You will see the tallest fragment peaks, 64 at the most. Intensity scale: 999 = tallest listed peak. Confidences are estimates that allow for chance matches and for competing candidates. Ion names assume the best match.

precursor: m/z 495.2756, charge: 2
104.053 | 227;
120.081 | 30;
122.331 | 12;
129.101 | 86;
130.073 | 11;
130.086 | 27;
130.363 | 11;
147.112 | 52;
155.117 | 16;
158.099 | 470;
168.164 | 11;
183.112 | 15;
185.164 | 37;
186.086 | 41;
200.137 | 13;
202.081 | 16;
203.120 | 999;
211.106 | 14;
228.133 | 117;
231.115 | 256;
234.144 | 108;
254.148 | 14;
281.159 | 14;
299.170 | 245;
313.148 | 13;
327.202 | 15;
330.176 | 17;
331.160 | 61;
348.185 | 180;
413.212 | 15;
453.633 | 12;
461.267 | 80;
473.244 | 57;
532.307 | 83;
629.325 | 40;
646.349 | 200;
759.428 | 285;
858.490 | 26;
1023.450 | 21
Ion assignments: imm(M) = 104.05 | y1-18 = 129.10 | y1-17 = 130.09 | y1 = 147.11 | int NA = 186.09 | int IN-28 = 200.14 | int NS = 202.08 | a2 = 203.12 | int IN = 228.13 | b2 = 231.12 | y2 = 234.14 | int INA = 299.17 | int VIN = 327.20 | y3-18 = 330.18 | y3-17 = 331.16 | y3 = 348.19 | int NALN = 413.21 | y4 = 461.27 | y5 = 532.31 | y6-17 = 629.33 | y6 = 646.35 | y7 = 759.43
Assignment: MVINALNSK (99%)
Modified residues: none | Share of listed intensity explained: 80% | Bonds covered: 7 of 8 | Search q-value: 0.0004 | Protein: Malate synthase (DASC09_033180, A0AAV5QMI8) | Protein positions: 107-115 | Residues whose order the peaks leave open: M1-V2

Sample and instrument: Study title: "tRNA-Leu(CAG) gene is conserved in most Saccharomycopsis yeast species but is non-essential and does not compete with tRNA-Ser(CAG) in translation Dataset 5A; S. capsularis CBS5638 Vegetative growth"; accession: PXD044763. Species: Saccharomycopsis capsularis. Recorded for this sample: strain: CBS5638; material: cells; time: 3 days (vegetative growth); medium: YPD agar. The proteins underwent trypsin digestion. Analysis was carried out on Q Exactive. Processing: isotope clusters collapsed and converted to charge 1; other peaks left as measured.